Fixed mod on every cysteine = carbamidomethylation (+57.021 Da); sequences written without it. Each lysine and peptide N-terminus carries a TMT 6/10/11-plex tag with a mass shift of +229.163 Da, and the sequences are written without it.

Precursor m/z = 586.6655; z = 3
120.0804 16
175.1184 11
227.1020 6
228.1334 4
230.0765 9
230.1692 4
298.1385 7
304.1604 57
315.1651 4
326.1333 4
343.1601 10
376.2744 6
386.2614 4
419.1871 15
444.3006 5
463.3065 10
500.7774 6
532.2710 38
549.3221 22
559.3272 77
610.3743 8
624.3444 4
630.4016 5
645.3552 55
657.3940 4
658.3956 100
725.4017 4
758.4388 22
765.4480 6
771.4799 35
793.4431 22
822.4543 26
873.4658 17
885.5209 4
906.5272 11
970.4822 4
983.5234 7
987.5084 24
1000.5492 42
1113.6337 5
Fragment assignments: {"y1 +R": 175.1184, "y2 +E": 304.1604, "y3 +D": 419.1871, "y4 +I": 532.2710, "y5 +L": 645.3552, "y6 +L": 758.4388, "y7 +D": 873.4658, "y8 +N": 987.5084, "b2 +TL": 444.3006, "b3 +D": 559.3272, "b4 +V": 658.3956, "b5 +L": 771.4799, "b6 +N": 885.5209, "b7 +D": 1000.5492, "b8 +L": 1113.6337, "y8-NH3": 970.4822, "b7-NH3": 983.5234, "a4": 630.4016, "internal LN": 228.1334, "internal ND": 230.0765, "internal LND": 343.1601, "intact tag": 230.1692}
Leading candidate: TLDVLNDLLIDER (prob. 0.99)
Modifications: only the fixed ones
Calculated monoisotopic mass: 1756.9774 Da
Explained intensity: 76%
Bond coverage: 11 of 12
Protein match: Alpha,alpha-trehalose phosphate synthase subunit-like protein (CTHT_0055710, G0SC30)
Taxon: Chaetomium thermophilum
Measured neutral mass: 1756.975 Da
Order taken from the database: T1-L2

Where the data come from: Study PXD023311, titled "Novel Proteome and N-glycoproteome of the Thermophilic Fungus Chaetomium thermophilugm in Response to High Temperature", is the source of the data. This sample is of Thermochaetoides thermophila origin. The sample: strain: CGMCC 3.17990; material: mycelium; medium: CCM medium; time: 3 days growth; temperature: 30, 50 and 55 °C mixed in one TMT set; fraction: 13. The protease used was trypsin. Instrument and fragmentation method: Q Exactive Plus, HCD.